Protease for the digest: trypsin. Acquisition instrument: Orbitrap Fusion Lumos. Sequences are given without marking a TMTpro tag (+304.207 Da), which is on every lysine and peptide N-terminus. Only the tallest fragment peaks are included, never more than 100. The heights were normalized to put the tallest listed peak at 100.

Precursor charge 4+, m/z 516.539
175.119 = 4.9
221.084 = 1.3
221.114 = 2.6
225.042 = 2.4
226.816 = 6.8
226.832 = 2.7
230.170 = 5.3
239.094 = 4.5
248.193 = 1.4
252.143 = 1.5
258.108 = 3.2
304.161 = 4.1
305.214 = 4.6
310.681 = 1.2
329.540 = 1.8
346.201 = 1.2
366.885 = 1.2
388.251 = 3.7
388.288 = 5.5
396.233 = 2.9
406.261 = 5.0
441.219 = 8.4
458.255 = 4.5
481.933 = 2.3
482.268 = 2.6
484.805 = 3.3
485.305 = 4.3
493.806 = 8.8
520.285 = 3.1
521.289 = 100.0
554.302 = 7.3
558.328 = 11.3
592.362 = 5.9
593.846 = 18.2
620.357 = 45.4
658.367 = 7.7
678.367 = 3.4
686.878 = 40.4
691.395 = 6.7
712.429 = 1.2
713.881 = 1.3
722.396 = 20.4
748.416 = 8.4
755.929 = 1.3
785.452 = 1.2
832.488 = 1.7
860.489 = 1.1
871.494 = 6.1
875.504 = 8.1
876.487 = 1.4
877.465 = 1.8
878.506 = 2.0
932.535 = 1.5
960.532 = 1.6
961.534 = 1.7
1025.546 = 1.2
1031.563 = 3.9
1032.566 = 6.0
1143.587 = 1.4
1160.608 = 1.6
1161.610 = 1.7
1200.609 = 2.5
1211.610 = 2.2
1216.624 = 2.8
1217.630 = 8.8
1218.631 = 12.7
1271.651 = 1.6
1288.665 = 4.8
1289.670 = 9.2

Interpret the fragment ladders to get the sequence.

In neutral form, the 4+ precursor at m/z 516.539 has a mass of 2062.127 Da.

The y ions, taken from the C-terminus, build up from water plus a proton (19.018):
y1 175.119: +156.101 = R
y2 304.161: +129.042 = E
y3 441.219: +137.058 = H
y4 554.302: +113.083 = L/I
Final y -> MH+: 1508.83 = a gap that this step does not resolve

Stepping through the b ions from the N-terminus, beginning from a proton (1.007):
b1 406.261: +405.254 = T with the terminal +304.21
b2 521.289: +115.028 = D
b3 620.357: +99.068 = V
b4 691.395: +71.038 = A
b5 748.416: +57.021 = G
b6 877.465: +129.049 = E

b 877.465 plus y 554.302 differs from the neutral mass plus two protons by 632.37 = a gap that this step does not resolve

Putting the steps together: TDVAGE(632.37 Da)LHER. This is not a full sequence. Leu and Ile weigh the same, so both are written L.

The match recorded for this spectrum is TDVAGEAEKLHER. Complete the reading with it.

AEK[+304.2071] accounts for the 632.37 gap (calc. 632.382).
Peptide mass: 2062.130 Da (calculated).

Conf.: almost certain
Peak assignments: y1 = 175.119 | y2 = 304.161 | y3 = 441.219 | y3(2+) = 221.114 | y4 = 554.302 | y5(2+) = 493.806 | y5(3+) = 329.540 | y6(2+) = 558.328 | y7(2+) = 593.846 | y7(3+) = 396.233 | y8(2+) = 658.367 | y9(2+) = 686.878 | y9(3+) = 458.255 | y10(2+) = 722.396 | y10(3+) = 481.933 | b1 = 406.261 | b2 = 521.289 | b3 = 620.357 | b4 = 691.395 | b5 = 748.416 | b6 = 877.465 | y5-H2O(2+) = 484.805 | y9-NH3(2+) = 678.367 | y10-NH3(2+) = 713.881 | b11-H2O(2+) = 871.494 | a3 = 592.362 | AGE internal = 258.108 | tag ion = 305.214 | y10(3+) M+1 = 482.268